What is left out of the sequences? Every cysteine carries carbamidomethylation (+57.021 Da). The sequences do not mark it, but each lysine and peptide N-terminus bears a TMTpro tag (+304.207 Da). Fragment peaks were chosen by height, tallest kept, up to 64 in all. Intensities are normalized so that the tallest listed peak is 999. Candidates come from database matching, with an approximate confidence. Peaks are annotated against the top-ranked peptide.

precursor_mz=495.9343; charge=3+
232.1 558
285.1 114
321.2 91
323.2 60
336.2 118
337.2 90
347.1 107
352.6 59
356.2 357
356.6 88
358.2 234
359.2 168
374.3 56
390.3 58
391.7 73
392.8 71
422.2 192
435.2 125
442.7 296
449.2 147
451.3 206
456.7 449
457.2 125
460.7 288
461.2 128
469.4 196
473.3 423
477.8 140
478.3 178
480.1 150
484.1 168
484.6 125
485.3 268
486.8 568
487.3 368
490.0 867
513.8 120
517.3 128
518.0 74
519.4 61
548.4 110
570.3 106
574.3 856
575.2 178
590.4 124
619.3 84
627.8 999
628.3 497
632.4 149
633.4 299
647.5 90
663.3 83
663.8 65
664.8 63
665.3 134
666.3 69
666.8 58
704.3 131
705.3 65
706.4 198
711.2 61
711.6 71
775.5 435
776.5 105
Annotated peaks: [(232.1, "y2 +GR"), (347.1, "y3 +D"), (517.3, "y5 +GL"), (574.3, "y6 +G"), (711.2, "y7 +H"), (356.2, "y7^2"), (391.7, "y8^2 +A"), (590.4, "b2 +WV"), (704.3, "b3 +N"), (775.5, "b4 +A"), (456.7, "b5^2 +H"), (485.3, "b6^2 +G"), (513.8, "b7^2 +G"), (570.3, "b8^2 +L"), (627.8, "b9^2 +D"), (490.0, "precursor-18^3"), (575.2, "y6 M+1"), (705.3, "b3 M+1"), (776.5, "b4 M+1")]
Peptide matches:
* WVNAHGGLDGR	0.99
Modifications: only the fixed ones | Residues whose order the peaks leave open: W1-V2, G10-R11

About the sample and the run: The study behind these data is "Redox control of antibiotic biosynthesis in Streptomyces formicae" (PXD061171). Organism: Streptomyces formicae. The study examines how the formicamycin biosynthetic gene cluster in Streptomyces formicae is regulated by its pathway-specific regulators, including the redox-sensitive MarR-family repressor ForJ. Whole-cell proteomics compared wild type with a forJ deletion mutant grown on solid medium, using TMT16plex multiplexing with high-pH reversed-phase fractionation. Sample conditions: material: whole-cell biomass; medium: SFM agar; time: 5 days growth. The protein sample was treated with trypsin for digestion. Spectra from Orbitrap Eclipse, fragmentation method CID. Low-resolution MS/MS; allow 0.5 m/z on fragment masses.